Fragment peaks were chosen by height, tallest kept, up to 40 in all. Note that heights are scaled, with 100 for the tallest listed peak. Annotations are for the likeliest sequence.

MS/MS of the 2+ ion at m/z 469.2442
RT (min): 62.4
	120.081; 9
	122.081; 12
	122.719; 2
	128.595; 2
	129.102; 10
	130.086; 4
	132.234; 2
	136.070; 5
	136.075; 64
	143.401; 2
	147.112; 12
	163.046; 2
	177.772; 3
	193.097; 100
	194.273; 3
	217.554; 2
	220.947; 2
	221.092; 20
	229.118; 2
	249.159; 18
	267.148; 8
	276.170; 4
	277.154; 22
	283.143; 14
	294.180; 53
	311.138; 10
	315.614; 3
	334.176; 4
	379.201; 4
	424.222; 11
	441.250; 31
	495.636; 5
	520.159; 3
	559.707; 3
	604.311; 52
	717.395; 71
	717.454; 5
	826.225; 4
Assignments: 147.112 y1, 294.180 y2, 441.250 y3, 604.311 y4, 717.395 y5, 221.092 b2, 334.176 b3, 129.102 y1-H2O, 130.086 y1-NH3, 276.170 y2-H2O, 277.154 y2-NH3, 424.222 y3-NH3, 193.097 a2, 283.143 internal-YF-CO, 311.138 internal-YF, 120.081 imm. F, 136.075 imm. Y
Rank 1: GYLYFFK [0.99]
Modifications: none
Elemental formula: C50H64N8O10
Explained intensity: 84%
Protein: ATP-dependent helicase/nuclease subunit A (addA, Q99VC3)
Location: 1205-1211
Organism: Staphylococcus aureus
Precursor neutral mass: 936.474 Da
Residues whose order the peaks leave open: G1-Y2

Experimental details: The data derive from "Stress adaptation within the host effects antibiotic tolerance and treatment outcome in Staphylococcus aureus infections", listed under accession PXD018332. Species: Staphylococcus aureus. Sample conditions: extract: insoluble protein fraction, trypsin digest. Proteolysis was carried out with trypsin. Mass spectrometer used: Q Exactive.